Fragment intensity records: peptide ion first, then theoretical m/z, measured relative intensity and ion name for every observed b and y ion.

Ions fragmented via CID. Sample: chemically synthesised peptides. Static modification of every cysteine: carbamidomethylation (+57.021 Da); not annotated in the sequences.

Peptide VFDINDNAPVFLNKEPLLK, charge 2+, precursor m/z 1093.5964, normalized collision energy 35
1297.788/100 y11
913.015/54 y16(2+)
1482.868/33 y13
1716.859/31 b15
470.334/29 y4
841.514/21 y7
889.405/19 b8
954.598/19 y8
1368.825/19 y12
856.473/18 y15(2+)
970.528/15 y17(2+)
1101.667/14 y9
741.938/13 y13(2+)
1020.544/11 b18(2+)
1711.938/11 y15
1597.895/10 y14
599.376/7 y5
704.325/7 b6
727.471/7 y6
1085.526/7 b10
362.171/6 b3
964.002/5 b17(2+)
1044.062/5 y18(2+)
1232.595/5 b11
1345.679/5 b12
649.398/4 y11(2+)
799.451/4 y14(2+)
818.368/4 b7
1926.996/4 b17
986.458/3 b9
1200.735/3 y10
1459.722/3 b13
475.255/2 b4
589.298/2 b5
907.460/2 b16(2+)
1587.817/2 b14

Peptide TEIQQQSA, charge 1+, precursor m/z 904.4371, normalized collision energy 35
728.357/100 b6
815.389/74 b7
600.299/49 b5
674.347/29 y6
561.263/19 y5
433.204/15 y4
472.240/14 b4
344.182/7 b3
305.146/2 y3

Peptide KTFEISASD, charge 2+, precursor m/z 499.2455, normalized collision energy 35
619.345/100 b5
379.146/61 y4
777.414/36 b7
221.077/34 y2
864.446/28 b8
432.727/18 b8(2+)
492.230/11 y5
706.377/11 b6
506.261/8 b4
292.114/7 y3
621.273/6 y6
377.218/4 b3
230.150/2 b2
768.341/2 y7

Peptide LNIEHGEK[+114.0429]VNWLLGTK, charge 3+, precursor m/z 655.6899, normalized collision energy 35
869.468/100 y14(2+)
831.472/90 y7
717.429/47 y6
812.926/44 y13(2+)
567.799/36 b9(2+)
748.404/35 y12(2+)
531.350/28 y5
624.820/27 b10(2+)
926.489/26 y15(2+)
518.265/25 b8(2+)
793.384/20 b7
930.541/20 y8
418.266/19 y4
228.134/18 b2
586.843/17 y9(2+)
774.402/17 b12(2+)
909.979/17 b15(2+)
305.182/13 y3
470.261/12 b4
679.875/11 y11(2+)
607.320/10 b5
341.218/6 b3
859.455/5 b14(2+)
1134.590/4 b9
416.240/3 y7(2+)
1035.522/3 b8
248.160/2 y2
465.774/2 y8(2+)
664.341/2 b6
359.218/1 y6(2+)
397.196/1 b7(2+)
830.944/1 b13(2+)
1172.679/1 y9
1358.743/1 y11

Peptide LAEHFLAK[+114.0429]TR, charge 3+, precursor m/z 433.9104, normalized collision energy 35
593.820/100 y9(2+)
558.301/77 y8(2+)
512.782/45 b8(2+)
589.342/30 y4
518.305/23 y3
425.251/15 y6(2+)
276.167/14 y2
493.780/12 y7(2+)
185.128/11 b2
295.174/9 y4(2+)
598.298/9 b5
356.195/8 b6(2+)
702.426/6 y5
711.382/6 b6
259.656/5 y3(2+)
299.653/5 b5(2+)
351.716/4 y5(2+)
391.713/4 b7(2+)
451.230/4 b4
782.420/4 b7
849.494/4 y6
175.119/3 y1
563.306/3 b9(2+)
314.171/2 b3

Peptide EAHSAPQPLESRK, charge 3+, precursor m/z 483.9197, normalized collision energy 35
365.216/100 y6(2+)
729.425/90 y6
519.289/39 y4
297.138/27 b6(2+)
556.807/26 y10(2+)
721.326/14 b7
632.373/12 y5
390.246/11 y3
361.167/10 b7(2+)
466.235/10 b9(2+)
625.336/10 y11(2+)
513.291/8 y9(2+)
593.268/8 b6
652.323/7 b12(2+)
338.146/5 b3
409.693/5 b8(2+)
496.215/5 b5
316.690/2 y5(2+)
425.178/1 b4
530.757/1 b10(2+)